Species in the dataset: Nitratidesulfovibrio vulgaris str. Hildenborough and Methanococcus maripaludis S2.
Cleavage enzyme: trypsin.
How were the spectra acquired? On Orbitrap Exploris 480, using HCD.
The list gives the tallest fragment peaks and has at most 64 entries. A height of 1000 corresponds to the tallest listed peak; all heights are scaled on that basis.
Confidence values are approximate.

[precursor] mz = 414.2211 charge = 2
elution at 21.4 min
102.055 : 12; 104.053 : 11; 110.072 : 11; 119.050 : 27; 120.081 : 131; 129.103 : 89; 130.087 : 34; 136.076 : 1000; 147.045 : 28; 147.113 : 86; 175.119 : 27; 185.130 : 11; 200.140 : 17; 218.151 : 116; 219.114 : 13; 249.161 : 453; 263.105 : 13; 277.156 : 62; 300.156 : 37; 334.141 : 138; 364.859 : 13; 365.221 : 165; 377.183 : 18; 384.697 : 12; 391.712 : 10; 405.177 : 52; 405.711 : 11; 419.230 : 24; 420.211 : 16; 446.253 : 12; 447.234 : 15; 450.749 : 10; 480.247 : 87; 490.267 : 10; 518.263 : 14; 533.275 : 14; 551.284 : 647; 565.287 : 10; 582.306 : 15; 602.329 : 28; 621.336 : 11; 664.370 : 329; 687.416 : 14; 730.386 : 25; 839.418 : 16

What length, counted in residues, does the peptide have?
Residue count: 7.

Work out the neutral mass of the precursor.
Neutral mass: 826.428 Da; formula: (m/z − 1.00728) × 2.

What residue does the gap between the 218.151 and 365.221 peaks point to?
A gap of 147.070 fits phenylalanine (F), residue mass 147.068.

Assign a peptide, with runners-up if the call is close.
YLADFAK
Estimated confidence: high, 99%

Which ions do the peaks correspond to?
147.11: y1
218.15: y2
365.22: y3
480.25: y4
551.28: y5
664.37: y6
277.16: b2
129.10: y1-H2O
130.09: y1-NH3
200.14: y2-H2O
533.28: y5-H2O
249.16: a2
405.71: parent-NH3(2+)
185.13: int LA
219.11: int FA
263.11: int DF
300.16: int LAD
334.14: int ADF
405.18: int ADFA
120.08: F immonium
136.08: Y immonium

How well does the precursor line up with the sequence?
Computed m/z 414.2185, giving +6.2 ppm error.